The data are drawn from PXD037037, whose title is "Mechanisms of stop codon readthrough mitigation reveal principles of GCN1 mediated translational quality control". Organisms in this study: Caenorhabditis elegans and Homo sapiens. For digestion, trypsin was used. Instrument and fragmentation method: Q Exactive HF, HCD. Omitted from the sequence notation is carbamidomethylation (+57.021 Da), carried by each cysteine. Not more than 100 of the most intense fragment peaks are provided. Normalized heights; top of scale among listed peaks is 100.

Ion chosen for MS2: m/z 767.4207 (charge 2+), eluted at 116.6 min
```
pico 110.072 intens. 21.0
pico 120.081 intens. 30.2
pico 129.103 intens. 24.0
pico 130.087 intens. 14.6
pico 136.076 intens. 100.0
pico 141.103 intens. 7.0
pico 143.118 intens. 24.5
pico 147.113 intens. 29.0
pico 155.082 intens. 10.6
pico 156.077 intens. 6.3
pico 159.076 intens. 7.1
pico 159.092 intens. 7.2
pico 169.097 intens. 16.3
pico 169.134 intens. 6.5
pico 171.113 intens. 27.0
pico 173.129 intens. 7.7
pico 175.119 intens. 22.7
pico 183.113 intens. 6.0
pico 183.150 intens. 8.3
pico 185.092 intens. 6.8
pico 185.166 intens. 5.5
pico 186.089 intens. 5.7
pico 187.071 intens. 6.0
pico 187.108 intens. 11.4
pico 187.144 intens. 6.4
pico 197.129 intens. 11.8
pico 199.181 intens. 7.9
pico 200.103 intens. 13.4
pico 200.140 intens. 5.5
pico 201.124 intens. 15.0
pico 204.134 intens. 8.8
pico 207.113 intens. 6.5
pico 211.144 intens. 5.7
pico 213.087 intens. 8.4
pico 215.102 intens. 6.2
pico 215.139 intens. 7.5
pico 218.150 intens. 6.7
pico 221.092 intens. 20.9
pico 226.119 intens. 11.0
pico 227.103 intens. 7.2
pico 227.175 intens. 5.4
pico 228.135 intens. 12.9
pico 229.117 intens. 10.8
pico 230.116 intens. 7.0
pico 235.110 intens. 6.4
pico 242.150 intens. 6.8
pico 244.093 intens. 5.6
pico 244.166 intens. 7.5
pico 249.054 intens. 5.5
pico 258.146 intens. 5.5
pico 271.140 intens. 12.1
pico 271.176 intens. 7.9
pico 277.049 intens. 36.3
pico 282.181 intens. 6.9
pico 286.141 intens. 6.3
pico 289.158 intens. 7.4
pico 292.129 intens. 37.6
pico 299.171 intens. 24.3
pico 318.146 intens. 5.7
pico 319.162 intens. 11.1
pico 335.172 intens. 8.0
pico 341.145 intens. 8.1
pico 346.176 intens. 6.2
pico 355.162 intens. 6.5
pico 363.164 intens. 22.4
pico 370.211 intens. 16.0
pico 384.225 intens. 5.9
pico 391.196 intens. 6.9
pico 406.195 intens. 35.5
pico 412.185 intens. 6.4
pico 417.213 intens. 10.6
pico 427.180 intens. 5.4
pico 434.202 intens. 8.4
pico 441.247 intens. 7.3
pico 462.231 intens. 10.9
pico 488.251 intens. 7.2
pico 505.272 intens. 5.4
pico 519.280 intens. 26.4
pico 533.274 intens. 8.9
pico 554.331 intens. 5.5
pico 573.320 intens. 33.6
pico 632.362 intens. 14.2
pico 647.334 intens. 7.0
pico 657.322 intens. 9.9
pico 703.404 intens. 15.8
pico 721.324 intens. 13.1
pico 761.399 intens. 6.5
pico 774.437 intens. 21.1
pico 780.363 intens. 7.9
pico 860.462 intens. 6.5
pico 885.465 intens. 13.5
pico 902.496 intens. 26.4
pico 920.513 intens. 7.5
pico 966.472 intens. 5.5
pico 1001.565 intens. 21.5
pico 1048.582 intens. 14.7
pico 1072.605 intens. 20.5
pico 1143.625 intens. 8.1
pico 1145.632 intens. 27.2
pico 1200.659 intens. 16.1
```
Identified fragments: 129.103 y_1-H2O; 130.087 y_1-NH3; 136.076 Y immonium; 143.118 a_2; 147.113 y_1; 171.113 b_2; 200.103 internal-GAA; 242.150 internal-AAV; 258.146 internal-LSG; 271.140 internal-QAA; 292.129 internal-AYG; 299.171 internal-AVQ; 319.162 y_3; 363.164 internal-AYGA; 370.211 internal-AAVQ; 384.225 internal-QAAI; 391.196 b_4; 406.195 y_4; 462.231 b_5; 519.280 y_5; 533.274 b_6; 632.362 y_6; 703.404 y_7; 774.437 y_8; 885.465 y_9-NH3; 902.496 y_9; 1001.565 y_10; 1072.605 y_11; 1200.659 y_13
Possible peptides: {"VAYGAAVQAAILSGDK": "very strong"}
Chemical formula: C68H112N18O22; Matched intensity: 47%; Backbone bonds with an ion: 13 of 15; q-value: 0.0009; Observed mass: 1532.827 Da; Peptide ends: one end was not made by the enzyme; Stretches of unproven order: V1-A2, G14-D15